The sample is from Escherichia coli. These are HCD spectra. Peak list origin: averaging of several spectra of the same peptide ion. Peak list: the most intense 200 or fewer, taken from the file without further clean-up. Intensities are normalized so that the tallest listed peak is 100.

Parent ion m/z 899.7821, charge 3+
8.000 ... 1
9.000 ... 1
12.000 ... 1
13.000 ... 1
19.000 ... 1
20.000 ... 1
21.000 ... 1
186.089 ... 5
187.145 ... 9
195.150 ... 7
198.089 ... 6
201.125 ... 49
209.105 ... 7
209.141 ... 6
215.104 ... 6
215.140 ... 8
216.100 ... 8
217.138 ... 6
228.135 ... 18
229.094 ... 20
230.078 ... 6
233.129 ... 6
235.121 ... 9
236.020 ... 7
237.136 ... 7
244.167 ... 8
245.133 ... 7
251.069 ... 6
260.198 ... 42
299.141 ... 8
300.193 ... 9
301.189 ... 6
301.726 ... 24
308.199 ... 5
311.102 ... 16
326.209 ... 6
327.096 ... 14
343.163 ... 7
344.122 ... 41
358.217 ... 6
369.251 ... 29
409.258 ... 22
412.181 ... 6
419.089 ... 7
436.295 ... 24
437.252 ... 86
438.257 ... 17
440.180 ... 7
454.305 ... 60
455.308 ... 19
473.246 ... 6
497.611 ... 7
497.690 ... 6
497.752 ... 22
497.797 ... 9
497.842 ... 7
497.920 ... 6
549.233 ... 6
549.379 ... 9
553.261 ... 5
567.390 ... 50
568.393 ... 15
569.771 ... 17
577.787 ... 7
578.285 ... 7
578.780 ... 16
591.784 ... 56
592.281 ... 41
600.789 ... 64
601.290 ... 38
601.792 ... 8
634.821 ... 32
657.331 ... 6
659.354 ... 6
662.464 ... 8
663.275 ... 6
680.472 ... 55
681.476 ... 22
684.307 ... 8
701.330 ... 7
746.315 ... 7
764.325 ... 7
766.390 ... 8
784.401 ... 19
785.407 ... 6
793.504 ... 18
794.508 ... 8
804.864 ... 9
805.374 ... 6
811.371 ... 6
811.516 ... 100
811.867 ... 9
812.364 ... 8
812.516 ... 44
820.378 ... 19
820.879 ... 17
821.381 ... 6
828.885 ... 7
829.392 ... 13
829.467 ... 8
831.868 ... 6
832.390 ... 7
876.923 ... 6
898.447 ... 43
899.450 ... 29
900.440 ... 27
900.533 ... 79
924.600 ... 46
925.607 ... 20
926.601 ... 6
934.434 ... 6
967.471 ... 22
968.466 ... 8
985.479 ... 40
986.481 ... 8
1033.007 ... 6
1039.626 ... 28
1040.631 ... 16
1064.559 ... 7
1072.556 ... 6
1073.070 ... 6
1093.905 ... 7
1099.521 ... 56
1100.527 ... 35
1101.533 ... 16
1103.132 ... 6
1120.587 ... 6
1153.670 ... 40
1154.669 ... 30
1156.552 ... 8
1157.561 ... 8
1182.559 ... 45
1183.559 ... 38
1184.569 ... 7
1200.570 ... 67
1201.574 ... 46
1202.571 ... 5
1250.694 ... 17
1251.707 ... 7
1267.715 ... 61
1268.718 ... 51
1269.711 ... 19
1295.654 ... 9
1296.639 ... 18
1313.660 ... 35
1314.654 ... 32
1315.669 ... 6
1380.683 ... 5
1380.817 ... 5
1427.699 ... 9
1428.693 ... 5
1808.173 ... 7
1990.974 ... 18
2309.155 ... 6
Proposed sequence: SIVHPSYNSNTLNNDIM[Oxidation]LIKLKS[Phospho]
Match confidence: 90%
Other candidates: none close
Modifications: oxidation on M17 and phosphorylation on S23
Formula: C114H190N31O40PS
Bonds covered: 10 of 22
Residues the ladder does not order: S1-I2, P5-Y7, N8-S9, N14-D15, I16-S23
Ions assigned:
201.125  b2
300.193  b3
343.163  int. NDI
344.122  int. NND
409.258  a4
437.252  b4
438.257  b4 isotope
549.233  int. PSYNS
591.784  b11-H2O++
592.281  b11-H2O++ isotope
600.789  b11++
601.290  b11++ isotope
601.792  b11++ 2nd isotope
657.331  b12++
663.275  int. PSYNSN
766.390  b7-H2O
784.401  b7
785.407  b7 isotope
820.378  b15-NH3++
820.879  b15-NH3++ isotope
821.381  b15-NH3++ 2nd isotope
828.885  b15++
829.392  b15++ isotope
876.923  b16-NH3++
967.471  b9-H2O
968.466  b9-H2O isotope
985.479  b9
986.481  b9 isotope
1099.521  b10
1100.527  b10 isotope
1101.533  b10 2nd isotope
1182.559  b11-H2O
1183.559  b11-H2O isotope
1184.569  b11-H2O 2nd isotope
1200.570  b11
1201.574  b11 isotope
1202.571  b11 2nd isotope
1295.654  b12-H2O
1296.639  b12-NH3
1313.660  b12
1314.654  b12 isotope
1315.669  b12 2nd isotope
1427.699  b13
1428.693  b13 isotope